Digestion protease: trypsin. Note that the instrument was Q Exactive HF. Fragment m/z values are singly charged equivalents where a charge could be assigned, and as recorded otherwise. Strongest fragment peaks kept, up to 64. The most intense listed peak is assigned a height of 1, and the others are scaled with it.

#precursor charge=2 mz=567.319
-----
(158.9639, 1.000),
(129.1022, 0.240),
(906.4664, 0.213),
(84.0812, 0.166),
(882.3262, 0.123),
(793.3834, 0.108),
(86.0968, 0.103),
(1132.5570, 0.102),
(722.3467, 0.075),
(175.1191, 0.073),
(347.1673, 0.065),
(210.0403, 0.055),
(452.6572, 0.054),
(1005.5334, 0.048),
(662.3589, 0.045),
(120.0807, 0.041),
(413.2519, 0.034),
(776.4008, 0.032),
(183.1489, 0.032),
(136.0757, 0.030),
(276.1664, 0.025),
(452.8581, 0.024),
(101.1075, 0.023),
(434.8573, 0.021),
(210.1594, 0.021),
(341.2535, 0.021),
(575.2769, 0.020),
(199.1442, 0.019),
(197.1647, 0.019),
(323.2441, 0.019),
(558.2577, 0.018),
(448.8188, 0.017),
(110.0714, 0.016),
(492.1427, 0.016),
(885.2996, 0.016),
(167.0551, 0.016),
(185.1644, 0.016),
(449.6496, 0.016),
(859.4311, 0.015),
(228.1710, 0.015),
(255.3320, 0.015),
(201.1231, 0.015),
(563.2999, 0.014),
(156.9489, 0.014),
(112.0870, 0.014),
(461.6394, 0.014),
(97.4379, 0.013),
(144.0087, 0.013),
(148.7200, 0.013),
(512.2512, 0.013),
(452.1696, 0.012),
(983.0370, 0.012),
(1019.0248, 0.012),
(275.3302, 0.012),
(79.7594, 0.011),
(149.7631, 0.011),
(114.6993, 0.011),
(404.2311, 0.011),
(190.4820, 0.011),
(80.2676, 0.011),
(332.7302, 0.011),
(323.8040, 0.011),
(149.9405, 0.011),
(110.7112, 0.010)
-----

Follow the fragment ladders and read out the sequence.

From precursor m/z 567.319 and charge 2+, the neutral mass comes to 1132.623 Da.

y series, read from the C-terminus, starting from water plus a proton (19.018):
y1 175.1191: +156.1013 = R
y3 347.1673: +172.0482 = a gap that may be D + G (this step gives no order)
y5 575.2769: +228.1096 = a gap that may be D + L/I, or E + V, or M + P (this step gives no order)
y6 722.3467: +147.0698 = F
y7 793.3834: +71.0367 = A
y8 906.4664: +113.0830 = L/I
y9 1005.5334: +99.0670 = V
Gap between the last y ion and the whole peptide (MH+): 128.10 = K

With a proton (1.007) as the starting point, the b ladder from the N-terminus reads:
b2 228.1710: +227.1637 = a gap that may be K + V (this step gives no order)
b3 341.2535: +113.0825 = L/I

The steps fix KVLAF[228.1096][172.0482]R, where a mass stands for residues that they leave open. Mass does not tell L from I, so L stands for either.

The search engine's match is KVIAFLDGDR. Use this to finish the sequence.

LD weighs 228.111, for the gap of 228.1096.
GD weighs 172.048, for the gap of 172.0482.
Its calculated mass is 1132.624 Da, and the precursor gives 1132.623.

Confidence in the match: high
Matched peaks: immonium K-17 = 84.0812 | immonium L/I = 86.0968 | a1 = 101.1075 | immonium R-17 = 112.0870 | immonium F = 120.0807 | y1 = 175.1191 | b2-18 = 210.1594 | b2 = 228.1710 | b3-18 = 323.2441 | b3 = 341.2535 | y3 = 347.1673 | y5 = 575.2769 | y6 = 722.3467 | y7 = 793.3834 | y8 = 906.4664 | y9 = 1005.5334